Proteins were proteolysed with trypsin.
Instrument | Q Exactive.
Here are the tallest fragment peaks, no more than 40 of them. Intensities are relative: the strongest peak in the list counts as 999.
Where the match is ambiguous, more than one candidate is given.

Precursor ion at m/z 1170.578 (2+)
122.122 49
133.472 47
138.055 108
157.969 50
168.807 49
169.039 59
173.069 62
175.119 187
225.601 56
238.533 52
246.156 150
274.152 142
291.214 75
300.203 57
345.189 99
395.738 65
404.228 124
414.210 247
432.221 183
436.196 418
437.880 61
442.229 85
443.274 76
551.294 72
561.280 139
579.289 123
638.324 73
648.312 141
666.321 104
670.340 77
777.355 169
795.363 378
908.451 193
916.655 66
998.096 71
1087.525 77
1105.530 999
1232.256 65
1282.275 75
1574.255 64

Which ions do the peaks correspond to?
175.119 = y1, 246.156 = a1, 274.152 = b1, 345.189 = b2, 404.228 = a3, 414.210 = b3-H2O, 432.221 = b3, 436.196 = y3, 442.229 = int PGTSV, 551.294 = a4, 561.280 = b4-H2O, 579.289 = b4, 638.324 = a5, 648.312 = b5-H2O, 666.321 = b5, 777.355 = b6-H2O, 795.363 = b6, 908.451 = b7, 1087.525 = y10-H2O, 1105.530 = y10

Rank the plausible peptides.
[+144.1021]-EASFSELVLDPGTSVIDTC[+57.0215]R
Assignment confidence: very strong, 99%

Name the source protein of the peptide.
Tyrosine--tRNA ligase, mitochondrial (Yars2, Q8BYL4), residues 390 to 409.

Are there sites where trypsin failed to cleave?
Count: 0.

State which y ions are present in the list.
y1, y3 and y10.